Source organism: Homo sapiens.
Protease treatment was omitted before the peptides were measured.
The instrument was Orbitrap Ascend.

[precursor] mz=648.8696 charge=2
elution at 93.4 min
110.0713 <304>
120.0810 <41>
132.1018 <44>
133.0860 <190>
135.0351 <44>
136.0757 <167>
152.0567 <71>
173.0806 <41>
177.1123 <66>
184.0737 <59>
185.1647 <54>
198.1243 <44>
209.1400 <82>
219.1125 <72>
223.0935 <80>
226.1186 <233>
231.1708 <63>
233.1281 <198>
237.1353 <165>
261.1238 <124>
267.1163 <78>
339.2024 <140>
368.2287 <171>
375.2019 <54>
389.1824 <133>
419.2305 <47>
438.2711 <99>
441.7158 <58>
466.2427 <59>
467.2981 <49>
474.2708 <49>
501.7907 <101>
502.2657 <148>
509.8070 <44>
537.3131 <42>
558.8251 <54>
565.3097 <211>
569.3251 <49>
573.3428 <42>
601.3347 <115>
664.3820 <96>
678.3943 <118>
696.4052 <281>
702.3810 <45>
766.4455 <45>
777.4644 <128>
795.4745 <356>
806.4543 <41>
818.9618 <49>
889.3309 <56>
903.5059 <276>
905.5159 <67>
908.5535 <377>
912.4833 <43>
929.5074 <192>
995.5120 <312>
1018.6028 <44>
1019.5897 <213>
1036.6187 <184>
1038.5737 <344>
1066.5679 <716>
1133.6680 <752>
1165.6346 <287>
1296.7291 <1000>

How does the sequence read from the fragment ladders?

The precursor is at m/z 648.8696, its charge is 2+, and its neutral mass is 1295.725 Da.

y ions: C-terminus first, starting mass water plus a proton (19.018):
y1 132.1018: +113.0840 = L/I
y2 231.1708: +99.0690 = V
y3 368.2287: +137.0579 = H
y4 467.2981: +99.0694 = V
y6 696.4052: +229.1071 = possibly Q + T (order not shown)
y7 795.4745: +99.0693 = V
y8 908.5535: +113.0790 = L/I
y9 1036.6187: +128.0652 = Q
y10 1133.6680: +97.0493 = P
From the last y ion to the intact peptide (MH+): 163.06 = Y

Starting from a proton (1.007), the b series reads from the N-terminus:
b2 261.1238: +260.1165 = possibly L/I + M(+15.99), or P + Y (order not shown)
b3 389.1824: +128.0586 = Q
b4 502.2657: +113.0833 = L/I
b5 601.3347: +99.0690 = V
b6 702.3810: +101.0463 = T
b8 929.5074: +227.1264 = possibly A + R, or L/I + N, or Q + V (order not shown)
b9 1066.5679: +137.0605 = H
b10 1165.6346: +99.0667 = V
From the last b ion to the whole peptide (MH+, less water): 113.09 = L/I

b 702.3810 plus y 467.2981 differs from the neutral mass plus two protons by 128.06 = Q

It matches YPQLVTQVHVL, which is 1295.724 Da by calculation. The ladders do not distinguish L from I.

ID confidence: confident
Fragment assignments: immonium H = 110.07; y1 = 132.10; immonium Y = 136.08; PQ-CO internal = 198.12; VH-CO internal = 209.14; PQ internal = 226.12; y2 = 231.17; a2 = 233.13; VH internal = 237.14; b2 = 261.12; PQL internal = 339.20; y3 = 368.23; b3 = 389.18; PQLV internal = 438.27; TQVH internal = 466.24; y4 = 467.30; a4 = 474.27; b4 = 502.27; y9-H2O 2+ = 509.81; y10-NH3 2+ = 558.83; a5 = 573.34; b5 = 601.33; y6-H2O = 678.39; y6 = 696.41; b6 = 702.38; y7-H2O = 777.46; y7 = 795.47; y8 = 908.55; b8-NH3 = 912.48; b8 = 929.51; y9-H2O = 1018.60; y9-NH3 = 1019.59; y9 = 1036.62; a9 = 1038.57; b9 = 1066.57; y10 = 1133.67; b10 = 1165.63; parent = 1296.73